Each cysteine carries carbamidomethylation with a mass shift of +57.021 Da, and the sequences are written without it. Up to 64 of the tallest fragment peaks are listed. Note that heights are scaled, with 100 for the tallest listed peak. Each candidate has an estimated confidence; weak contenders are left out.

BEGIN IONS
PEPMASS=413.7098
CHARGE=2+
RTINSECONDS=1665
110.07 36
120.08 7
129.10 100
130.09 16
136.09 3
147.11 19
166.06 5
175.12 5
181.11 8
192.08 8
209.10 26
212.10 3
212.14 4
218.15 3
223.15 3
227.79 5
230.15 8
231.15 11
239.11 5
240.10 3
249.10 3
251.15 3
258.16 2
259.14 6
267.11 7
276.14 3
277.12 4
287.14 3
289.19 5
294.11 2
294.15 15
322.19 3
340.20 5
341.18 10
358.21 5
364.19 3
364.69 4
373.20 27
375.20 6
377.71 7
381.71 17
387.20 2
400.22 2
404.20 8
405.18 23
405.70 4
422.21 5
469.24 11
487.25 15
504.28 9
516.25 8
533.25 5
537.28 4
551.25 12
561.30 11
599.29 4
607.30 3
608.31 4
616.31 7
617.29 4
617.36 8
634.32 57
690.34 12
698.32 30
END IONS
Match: KM(+15.99)FDAAK [90%]
Mods: oxidation on M2
Theoretical neutral mass: 825.4055 Da
Precursor mass error: -0.5 ppm
Matched intensity: 40%
Backbone bonds with an ion: 5 of 6
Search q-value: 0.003
Species: Mus musculus
Precursor neutral mass: 825.405 Da
Order not shown by the fragments: F3-D4
Fragment annotation: 147.11: y1, 218.15: y2, 289.19: y3, 698.32: y6, 276.14: b2, 129.10: y1-H2O, 130.09: y1-NH3, 634.32: y6-CH4SO, 212.14: b2-CH4SO, 616.31: b6-CH4SO, 381.71: p-CH4SO²⁺, 120.08: imm F
Further peaks fit a co-eluting peptide: AHISQAAK, charge 2, m/z 413.23; its peaks: 209.10: b2, 322.19: b3, 504.28: y5, 537.28: b5, 608.31: b6, 617.36: y6

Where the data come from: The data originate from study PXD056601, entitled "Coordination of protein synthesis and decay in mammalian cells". This sample is of Mus musculus origin. Proteins were digested with trypsin. Acquired on Orbitrap Exploris 480 with HCD.